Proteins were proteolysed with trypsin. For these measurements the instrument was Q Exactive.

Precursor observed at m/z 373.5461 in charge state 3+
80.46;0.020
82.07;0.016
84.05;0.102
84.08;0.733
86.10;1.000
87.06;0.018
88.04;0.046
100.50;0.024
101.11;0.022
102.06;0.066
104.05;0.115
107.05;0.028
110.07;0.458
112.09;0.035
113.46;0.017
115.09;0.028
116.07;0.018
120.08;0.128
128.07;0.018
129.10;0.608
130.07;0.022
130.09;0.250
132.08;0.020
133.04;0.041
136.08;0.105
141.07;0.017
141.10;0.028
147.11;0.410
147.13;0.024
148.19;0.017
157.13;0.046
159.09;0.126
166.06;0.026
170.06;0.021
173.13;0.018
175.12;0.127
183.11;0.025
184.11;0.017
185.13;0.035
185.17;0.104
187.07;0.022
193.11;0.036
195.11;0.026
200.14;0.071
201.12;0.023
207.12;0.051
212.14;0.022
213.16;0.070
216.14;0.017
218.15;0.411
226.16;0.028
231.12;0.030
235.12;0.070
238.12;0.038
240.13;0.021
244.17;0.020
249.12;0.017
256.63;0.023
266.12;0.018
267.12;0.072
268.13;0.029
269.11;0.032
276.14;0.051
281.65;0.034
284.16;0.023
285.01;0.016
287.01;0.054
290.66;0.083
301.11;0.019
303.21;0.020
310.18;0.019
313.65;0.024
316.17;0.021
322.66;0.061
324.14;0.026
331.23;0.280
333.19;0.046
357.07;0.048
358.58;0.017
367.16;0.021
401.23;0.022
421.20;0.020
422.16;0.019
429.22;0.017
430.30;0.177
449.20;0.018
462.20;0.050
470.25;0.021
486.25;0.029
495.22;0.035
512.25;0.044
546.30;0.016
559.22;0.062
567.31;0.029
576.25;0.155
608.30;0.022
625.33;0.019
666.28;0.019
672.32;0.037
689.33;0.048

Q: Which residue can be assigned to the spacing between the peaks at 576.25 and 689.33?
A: The distance between the peaks is 113.08, which fits the residue mass of leucine or isoleucine (L/I), 113.08.

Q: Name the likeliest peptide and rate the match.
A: M(+15.99)KGENIVIAK [99%]

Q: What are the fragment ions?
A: 147.11 (y1), 218.15 (y2), 331.23 (y3), 430.30 (y4), 276.14 (b2), 462.20 (b4), 576.25 (b5), 689.33 (b6), 129.10 (y1-18), 130.09 (y1-17), 200.14 (y2-18), 201.12 (y2-17), 212.14 (b2-64), 512.25 (b5-64), 559.22 (b5-17), 625.33 (b6-64), 301.11 (int(GEN)), 84.05 (imm E-18), 84.08 (imm K-17), 86.10 (imm L/I), 87.06 (imm N), 101.11 (imm K), 102.06 (imm E), 104.05 (imm M)

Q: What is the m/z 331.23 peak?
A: The peak at m/z 331.23 is y3: the last 3 residues (IAK), charge 1+.